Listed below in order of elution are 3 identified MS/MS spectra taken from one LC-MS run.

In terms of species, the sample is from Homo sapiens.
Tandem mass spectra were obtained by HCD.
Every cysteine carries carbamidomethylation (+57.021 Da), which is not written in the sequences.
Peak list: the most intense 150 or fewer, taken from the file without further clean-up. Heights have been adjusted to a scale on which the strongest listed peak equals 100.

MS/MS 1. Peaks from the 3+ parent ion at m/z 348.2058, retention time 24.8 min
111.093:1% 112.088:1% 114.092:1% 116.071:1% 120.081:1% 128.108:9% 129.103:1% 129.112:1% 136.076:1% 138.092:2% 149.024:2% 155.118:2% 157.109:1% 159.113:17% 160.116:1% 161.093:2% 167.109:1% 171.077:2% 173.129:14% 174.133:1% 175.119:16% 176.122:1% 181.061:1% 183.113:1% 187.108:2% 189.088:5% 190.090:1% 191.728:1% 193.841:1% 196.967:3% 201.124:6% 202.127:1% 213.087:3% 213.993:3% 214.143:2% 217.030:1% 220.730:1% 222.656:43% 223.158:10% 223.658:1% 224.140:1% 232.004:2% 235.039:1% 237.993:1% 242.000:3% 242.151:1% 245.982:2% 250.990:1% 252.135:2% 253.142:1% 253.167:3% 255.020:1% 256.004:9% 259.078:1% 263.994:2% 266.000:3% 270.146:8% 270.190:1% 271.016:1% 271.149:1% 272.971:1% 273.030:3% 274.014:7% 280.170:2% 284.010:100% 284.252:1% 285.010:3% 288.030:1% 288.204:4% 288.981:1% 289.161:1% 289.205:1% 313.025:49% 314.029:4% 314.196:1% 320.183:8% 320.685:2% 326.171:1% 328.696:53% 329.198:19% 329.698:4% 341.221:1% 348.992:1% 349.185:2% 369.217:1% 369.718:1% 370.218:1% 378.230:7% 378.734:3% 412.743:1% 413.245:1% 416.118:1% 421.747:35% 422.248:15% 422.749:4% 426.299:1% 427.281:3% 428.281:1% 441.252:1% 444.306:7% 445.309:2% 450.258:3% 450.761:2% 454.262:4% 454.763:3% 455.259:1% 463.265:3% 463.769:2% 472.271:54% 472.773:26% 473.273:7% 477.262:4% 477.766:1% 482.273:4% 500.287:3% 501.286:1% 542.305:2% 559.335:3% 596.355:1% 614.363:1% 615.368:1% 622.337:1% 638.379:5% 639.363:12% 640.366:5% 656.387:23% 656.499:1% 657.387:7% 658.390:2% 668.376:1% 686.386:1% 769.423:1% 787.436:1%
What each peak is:
112.088 Imm-R-17
157.109 y(1)-18
159.113 int SV-28
160.116 int SV-28 13C
161.093 int TS-28
171.077 int TS-18
173.129 a(2)
174.133 a(2) 13C
175.119 y(1)
176.122 y(1) 13C
183.113 b(2)-18
187.108 int SV
189.088 int TS
190.090 int TS 13C
201.124 b(2)
202.127 b(2) 13C
213.087 int PD
214.143 y(3)-17^2+
222.656 y(3)^2+
223.158 y(3)^2+ 13C
223.658 y(3)^2+ 13C2
270.146 b(3)-18
271.149 b(3)-18 13C
280.170 y(4)^2+
314.196 y(2)-17
320.183 y(5)-17^2+
320.685 y(5)-17^2+ 13C
326.171 int PDI
328.696 y(5)^2+
329.198 y(5)^2+ 13C
329.698 y(5)^2+ 13C2
369.217 b(4)-18
378.230 y(6)^2+
378.734 y(6)^2+ 13C
412.743 y(7)-18^2+
421.747 y(7)^2+
422.248 y(7)^2+ 13C
422.749 y(7)^2+ 13C2
427.281 y(3)-17
428.281 y(3)-17 13C
444.306 y(3)
445.309 y(3) 13C
463.265 y(8)-18^2+
463.769 y(8)-18^2+ 13C
472.271 y(8)^2+
472.773 y(8)^2+ 13C
473.273 y(8)^2+ 13C2
482.273 int PDIR
542.305 y(4)-17
559.335 y(4)
638.379 y(5)-18
639.363 y(5)-17
640.366 y(5)-17 13C
656.387 y(5)
657.387 y(5) 13C
658.390 y(5) 13C2
Possible peptides:
1. VTSVPDIRR (secure, 99%)
Chemical formula: C44H79N15O14 | Backbone bonds with an ion: 7 of 8 | Neutral mass: 1041.596 Da

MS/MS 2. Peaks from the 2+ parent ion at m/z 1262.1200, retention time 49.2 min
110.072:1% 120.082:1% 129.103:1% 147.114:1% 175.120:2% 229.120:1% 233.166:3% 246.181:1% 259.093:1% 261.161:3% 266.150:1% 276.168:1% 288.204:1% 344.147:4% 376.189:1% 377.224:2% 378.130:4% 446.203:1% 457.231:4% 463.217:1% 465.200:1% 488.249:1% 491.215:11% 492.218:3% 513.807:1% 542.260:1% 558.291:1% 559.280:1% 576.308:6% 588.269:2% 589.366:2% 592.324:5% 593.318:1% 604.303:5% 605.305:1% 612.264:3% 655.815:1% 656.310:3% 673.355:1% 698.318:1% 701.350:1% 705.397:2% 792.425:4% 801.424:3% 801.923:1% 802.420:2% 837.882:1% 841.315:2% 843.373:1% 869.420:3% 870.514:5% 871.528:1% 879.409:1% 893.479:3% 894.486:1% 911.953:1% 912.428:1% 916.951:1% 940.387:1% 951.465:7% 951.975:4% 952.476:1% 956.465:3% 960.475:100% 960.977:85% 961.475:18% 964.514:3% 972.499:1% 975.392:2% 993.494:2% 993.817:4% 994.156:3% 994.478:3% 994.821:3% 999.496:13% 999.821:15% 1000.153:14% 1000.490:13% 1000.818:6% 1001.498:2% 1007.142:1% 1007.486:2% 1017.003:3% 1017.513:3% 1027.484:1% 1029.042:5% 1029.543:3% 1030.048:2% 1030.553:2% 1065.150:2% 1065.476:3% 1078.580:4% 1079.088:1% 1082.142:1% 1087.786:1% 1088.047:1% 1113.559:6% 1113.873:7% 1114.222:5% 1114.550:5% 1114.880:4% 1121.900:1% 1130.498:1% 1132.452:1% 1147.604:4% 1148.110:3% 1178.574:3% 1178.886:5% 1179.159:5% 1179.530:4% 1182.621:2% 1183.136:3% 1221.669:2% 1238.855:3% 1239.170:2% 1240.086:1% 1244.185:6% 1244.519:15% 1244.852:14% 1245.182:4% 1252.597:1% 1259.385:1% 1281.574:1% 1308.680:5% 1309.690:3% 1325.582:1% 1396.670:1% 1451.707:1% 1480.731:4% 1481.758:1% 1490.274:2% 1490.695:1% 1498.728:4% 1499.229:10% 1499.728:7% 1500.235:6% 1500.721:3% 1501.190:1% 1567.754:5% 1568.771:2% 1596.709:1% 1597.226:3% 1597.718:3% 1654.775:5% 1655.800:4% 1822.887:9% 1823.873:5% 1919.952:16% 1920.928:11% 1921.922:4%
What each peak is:
120.082 Imm-F
129.103 y(1)-18
147.114 y(1)
229.120 int DL
233.166 a(2)
246.181 y(2)
261.161 b(2)
266.150 int PPA
344.147 int DDL
376.189 b(3)
377.224 y(3)
378.130 int FDD
463.217 a(4)
488.249 y(4)-17
491.215 b(4)
492.218 b(4) 13C
576.308 a(5)
592.324 y(5)
604.303 b(5)
605.305 b(5) 13C
673.355 a(6)
701.350 b(6)
705.397 y(6)
792.425 y(7)
893.479 y(8)
894.486 y(8) 13C
911.953 y(19)^2+
951.465 y(20)-18^2+
951.975 y(20)-18^2+ 13C
952.476 y(20)-18^2+ 13C2
956.465 b(9)
960.475 y(20)^2+
960.977 y(20)^2+ 13C
961.475 y(20)^2+ 13C2
964.514 y(9)
1017.003 y(21)^2+
1017.513 y(21)^2+ 13C
1147.604 y(11)-17
1221.669 y(12)
1308.680 y(13)
1309.690 y(13) 13C
1480.731 y(15)
1567.754 y(16)
1568.771 y(16) 13C
1654.775 y(17)
1822.887 y(19)
1919.952 y(20)
Possible peptides:
1. LFDDLPPASSGDSGSLATSISQMVK (secure, 99%)
Chemical formula: C108H175N27O40S | Backbone bonds with an ion: 18 of 24 | Neutral mass: 2522.225 Da

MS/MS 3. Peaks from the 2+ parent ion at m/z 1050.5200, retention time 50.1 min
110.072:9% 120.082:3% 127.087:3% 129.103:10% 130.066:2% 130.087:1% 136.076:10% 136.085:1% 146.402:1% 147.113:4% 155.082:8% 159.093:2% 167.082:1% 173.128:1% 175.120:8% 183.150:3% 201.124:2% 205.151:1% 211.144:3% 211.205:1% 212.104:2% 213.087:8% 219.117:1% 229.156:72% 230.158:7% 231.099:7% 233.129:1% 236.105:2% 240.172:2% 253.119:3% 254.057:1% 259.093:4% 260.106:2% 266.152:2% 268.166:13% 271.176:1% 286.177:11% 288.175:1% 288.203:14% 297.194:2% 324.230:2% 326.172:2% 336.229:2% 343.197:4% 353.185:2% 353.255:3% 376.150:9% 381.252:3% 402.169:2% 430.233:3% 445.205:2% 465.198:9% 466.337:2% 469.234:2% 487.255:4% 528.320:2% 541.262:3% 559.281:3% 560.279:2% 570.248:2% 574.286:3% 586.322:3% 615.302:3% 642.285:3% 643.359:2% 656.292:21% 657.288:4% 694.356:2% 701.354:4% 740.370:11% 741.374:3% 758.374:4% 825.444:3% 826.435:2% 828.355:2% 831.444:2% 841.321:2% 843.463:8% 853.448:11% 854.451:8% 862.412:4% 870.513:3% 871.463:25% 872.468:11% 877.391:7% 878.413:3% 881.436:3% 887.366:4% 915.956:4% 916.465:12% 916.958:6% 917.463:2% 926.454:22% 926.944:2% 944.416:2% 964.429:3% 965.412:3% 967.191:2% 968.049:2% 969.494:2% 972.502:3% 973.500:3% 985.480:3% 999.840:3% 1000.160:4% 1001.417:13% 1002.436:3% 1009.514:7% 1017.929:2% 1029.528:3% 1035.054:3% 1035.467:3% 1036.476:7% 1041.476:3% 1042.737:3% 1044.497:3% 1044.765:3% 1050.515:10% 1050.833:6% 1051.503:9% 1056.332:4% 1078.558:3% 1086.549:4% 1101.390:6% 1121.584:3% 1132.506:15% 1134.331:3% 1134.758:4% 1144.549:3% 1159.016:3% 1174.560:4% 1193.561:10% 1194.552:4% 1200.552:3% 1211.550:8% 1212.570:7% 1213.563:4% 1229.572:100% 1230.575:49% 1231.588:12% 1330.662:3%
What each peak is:
120.082 Imm-F
127.087 a(2)
155.082 b(2)
211.144 y(2)-18
212.104 int GGP
229.156 y(2)
230.158 y(2) 13C
240.172 a(3)
266.152 int PPA
268.166 b(3)
286.177 y(3)
324.230 int PLL
326.172 int DLP
343.197 y(4)
353.185 int PPAS
353.255 a(4)
381.252 b(4)
430.233 y(5)
469.234 y(6)-18
487.255 y(6)
528.320 b(5)
541.262 int PPASST
574.286 y(7)
586.322 int PLLFD
701.354 int PLLFDD
740.370 b(7)-18
741.374 b(7)-18 13C
758.374 b(7)
843.463 a(8)
853.448 b(8)-18
854.451 b(8)-18 13C
871.463 b(8)
872.468 b(8) 13C
877.391 y(10)
964.429 y(11)
1035.467 y(12)
1050.515 precursor^2+
1132.506 y(13)
1211.550 y(14)-18
1229.572 y(14)
1230.575 y(14) 13C
1231.588 y(14) 13C2
Possible peptides:
1. GPLLFDDLPPASSTDSGSGGPL (probable, 90%)
Chemical formula: C92H142N22O34 | Backbone bonds with an ion: 16 of 21 | Neutral mass: 2099.025 Da